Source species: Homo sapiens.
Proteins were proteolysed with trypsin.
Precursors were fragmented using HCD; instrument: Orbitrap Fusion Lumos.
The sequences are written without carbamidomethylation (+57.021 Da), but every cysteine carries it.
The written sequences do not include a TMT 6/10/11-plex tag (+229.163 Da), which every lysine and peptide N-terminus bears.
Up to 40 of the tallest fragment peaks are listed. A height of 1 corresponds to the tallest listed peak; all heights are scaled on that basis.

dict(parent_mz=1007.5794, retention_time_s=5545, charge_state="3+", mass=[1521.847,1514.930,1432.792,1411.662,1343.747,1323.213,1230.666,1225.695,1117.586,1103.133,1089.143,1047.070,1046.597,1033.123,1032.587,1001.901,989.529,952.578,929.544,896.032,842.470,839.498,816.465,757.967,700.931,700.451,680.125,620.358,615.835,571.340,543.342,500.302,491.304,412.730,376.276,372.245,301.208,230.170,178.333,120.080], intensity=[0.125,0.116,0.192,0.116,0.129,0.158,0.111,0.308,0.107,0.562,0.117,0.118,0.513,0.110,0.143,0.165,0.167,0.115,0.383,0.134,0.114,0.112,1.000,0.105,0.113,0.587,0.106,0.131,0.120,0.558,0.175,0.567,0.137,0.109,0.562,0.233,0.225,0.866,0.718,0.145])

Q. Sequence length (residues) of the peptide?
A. 21 residues.

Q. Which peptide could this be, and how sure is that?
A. AAQAPSSFQLLYDLKLPVEDK
How sure: confident
Could also be: nothing close

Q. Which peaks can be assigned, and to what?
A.
- immonium F, 120.080
- intact tag, 230.170
- b_1, 301.208
- b_2, 372.245
- y_1, 376.276
- y_2, 491.304
- b_3, 500.302
- a_4, 543.342
- b_4, 571.340
- y_3, 620.358
- y_8 2+, 700.451
- y_9 2+, 757.967
- y_5, 816.465
- y_10 2+, 839.498
- b_7, 842.470
- y_11 2+, 896.032
- y_6, 929.544
- y_12 2+, 952.578
- b_8, 989.529
- precursor-NH3 3+, 1001.901
- b_15 2+, 1046.597
- b_16 2+, 1103.133
- b_9, 1117.586
- y_17 2+, 1225.695
- b_10, 1230.666
- b_20 2+, 1323.213
- b_11, 1343.747
- y_9, 1514.930

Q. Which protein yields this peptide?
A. C-1-tetrahydrofolate synthase, cytoplasmic (MTHFD1, P11586), residues 805 to 825.

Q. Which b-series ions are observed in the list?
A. b1, b2, b3, b4, b7, b8, b9, b10, b11, b15, b16 and b20.

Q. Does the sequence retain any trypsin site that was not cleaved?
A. n = 1; after K15.

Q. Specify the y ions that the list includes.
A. y1, y2, y3, y5, y6, y8, y9, y10, y11, y12 and y17.